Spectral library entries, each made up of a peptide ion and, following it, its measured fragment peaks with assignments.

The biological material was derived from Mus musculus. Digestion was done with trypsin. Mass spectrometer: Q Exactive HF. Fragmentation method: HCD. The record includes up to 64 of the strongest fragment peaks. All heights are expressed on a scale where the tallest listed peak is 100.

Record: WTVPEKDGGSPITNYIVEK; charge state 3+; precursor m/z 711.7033
147.113 ... 29 y1,
157.134 ... 10,
159.092 ... 68 imm. W,
170.060 ... 19,
170.096 ... 12,
173.129 ... 12 internal TV-CO,
175.119 ... 18,
183.149 ... 29,
199.108 ... 11 internal PE-CO,
199.180 ... 11,
201.123 ... 10 internal TV,
219.150 ... 18,
227.104 ... 27 internal PE,
240.135 ... 19,
242.128 ... 14,
253.097 ... 49,
258.145 ... 23 y2-H2O,
260.139 ... 18 a2,
270.124 ... 99 b2-H2O,
271.107 ... 19,
276.155 ... 24 y2,
278.114 ... 11 internal NY,
288.135 ... 39 b2,
355.198 ... 15 internal PEK,
369.192 ... 45 b3-H2O,
375.223 ... 40 y3,
379.161 ... 15 internal TNY,
445.204 ... 11,
470.224 ... 15 internal PEKD,
488.308 ... 15 y4,
492.244 ... 11 internal ITNY,
538.804 ... 25 y9^2+,
584.270 ... 11 internal PEKDGG,
609.285 ... 10,
651.372 ... 14 y5,
653.296 ... 14,
671.301 ... 66,
702.376 ... 10,
713.354 ... 14,
760.906 ... 17 y14^2+,
761.407 ... 18 y14^2+ 13C,
765.416 ... 30 y6,
797.440 ... 12,
832.463 ... 12,
864.939 ... 11 y16-H2O^2+,
865.443 ... 14 y16-NH3^2+,
866.463 ... 100 y7,
873.954 ... 64 y16^2+,
881.439 ... 22,
883.776 ... 11,
919.435 ... 13,
923.484 ... 24 y17^2+,
954.447 ... 11,
979.542 ... 24 y8,
980.531 ... 15,
1022.459 ... 13,
1039.495 ... 11,
1057.495 ... 17 b10,
1076.598 ... 64 y9,
1078.596 ... 12,
1217.560 ... 27,
1277.689 ... 21,
1278.666 ... 14,
1392.705 ... 29 y13
Probability: 99%

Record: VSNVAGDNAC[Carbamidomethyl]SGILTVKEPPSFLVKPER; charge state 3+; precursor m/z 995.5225
212.302 ... 8,
214.118 ... 10 internal NV,
225.097 ... 16,
283.140 ... 24 b3-H2O,
285.155 ... 6 internal NVA,
301.150 ... 81 b3,
303.951 ... 7,
327.166 ... 9,
354.174 ... 7,
355.157 ... 5,
355.199 ... 7 internal KEP,
372.184 ... 18 internal SNVA,
372.230 ... 37,
373.227 ... 8,
400.217 ... 29 b4,
401.215 ... 27 y3,
426.235 ... 9,
441.175 ... 9,
443.260 ... 7 a5,
453.246 ... 5 b5-H2O,
471.254 ... 14 b5,
529.308 ... 10 y4,
585.337 ... 27 y10^2+,
591.351 ... 20,
628.375 ... 6 y5,
741.462 ... 6 y6,
813.963 ... 7 y14^2+,
847.348 ... 5,
870.504 ... 4 y15^2+,
959.440 ... 5,
963.952 ... 7,
964.465 ... 8,
984.447 ... 6,
985.441 ... 7,
986.470 ... 6,
989.488 ... 4,
999.074 ... 5 y18^2+,
1072.602 ... 6 y9,
1079.075 ... 10 y19^2+,
1105.592 ... 4 y20-H2O^2+,
1114.613 ... 8 y20^2+,
1152.632 ... 5 y10-NH3,
1169.666 ... 100 y10,
1172.126 ... 27,
1172.643 ... 18,
1173.615 ... 8,
1229.137 ... 10 y22^2+,
1249.151 ... 5 y23-NH3^2+,
1257.654 ... 49 y23^2+,
1284.655 ... 6 y24-NH3^2+,
1293.163 ... 61 y24^2+,
1298.705 ... 24 y11,
1342.696 ... 7 y25^2+,
1345.635 ... 12,
1399.615 ... 10,
1416.663 ... 14,
1426.814 ... 21 y12,
1427.800 ... 22,
1449.215 ... 5,
1525.856 ... 9 y13,
1549.765 ... 12,
1626.926 ... 15 y14,
1739.998 ... 9 y15,
1765.828 ... 5
Probability: 99%